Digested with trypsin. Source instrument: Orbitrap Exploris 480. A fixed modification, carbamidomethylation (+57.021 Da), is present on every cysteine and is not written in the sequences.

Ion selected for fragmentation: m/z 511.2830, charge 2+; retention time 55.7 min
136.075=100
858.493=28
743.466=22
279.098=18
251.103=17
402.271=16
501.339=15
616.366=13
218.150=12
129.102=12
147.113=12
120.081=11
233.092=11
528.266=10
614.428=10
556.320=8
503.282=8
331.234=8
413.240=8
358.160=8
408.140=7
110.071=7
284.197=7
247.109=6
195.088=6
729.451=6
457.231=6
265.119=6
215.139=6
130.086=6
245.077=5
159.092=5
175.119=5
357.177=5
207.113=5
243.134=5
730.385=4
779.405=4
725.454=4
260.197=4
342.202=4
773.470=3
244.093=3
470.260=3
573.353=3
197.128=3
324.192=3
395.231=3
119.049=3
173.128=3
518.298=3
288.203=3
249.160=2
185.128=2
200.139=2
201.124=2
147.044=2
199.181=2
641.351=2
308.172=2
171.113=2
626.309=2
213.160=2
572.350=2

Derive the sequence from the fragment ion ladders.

Taking the precursor at m/z 511.2830 with its charge of 2+, we get a neutral mass of 1020.551 Da.

y series read C-terminus first; origin at water plus a proton (19.018):
y1 147.113: +128.095 = K
y2 218.150: +71.037 = A
y3 331.234: +113.084 = L/I
y4 402.271: +71.037 = A
y5 501.339: +99.068 = V
y6 614.428: +113.089 = L/I
y7 743.466: +129.038 = E
y8 858.493: +115.027 = D
How far from the last y ion to MH+? 163.07 = Y

b ions, from the N-terminus, starting at a proton (1.007):
b2 279.098: +278.091 = a gap that fits D + Y, or F + M, or M + M(+15.99) (order open)
b3 408.140: +129.042 = E

The peptide assignment is YDELVAIAK, for which the calculated mass is 1020.549 Da. The masses do not tell L from I, so that choice is not read from the ladders.

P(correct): 0.99
What each peak is: 129.10 [y1-H2O]; 130.09 [y1-NH3]; 136.08 [Imm-Y]; 147.11 [y1]; 171.11 [int VA]; 185.13 [int AI]; 200.14 [y2-H2O]; 201.12 [y2-NH3]; 213.16 [int LV]; 215.14 [int EL-CO]; 218.15 [y2]; 243.13 [int EL]; 245.08 [int DE]; 251.10 [a2]; 279.10 [b2]; 284.20 [int LVA]; 324.19 [int ELV-H2O]; 331.23 [y3]; 342.20 [int ELV]; 358.16 [int DEL]; 402.27 [y4]; 408.14 [b3]; 413.24 [int ELVA]; 457.23 [int DELV]; 501.34 [y5]; 614.43 [y6]; 725.45 [y7-H2O]; 743.47 [y7]; 858.49 [y8]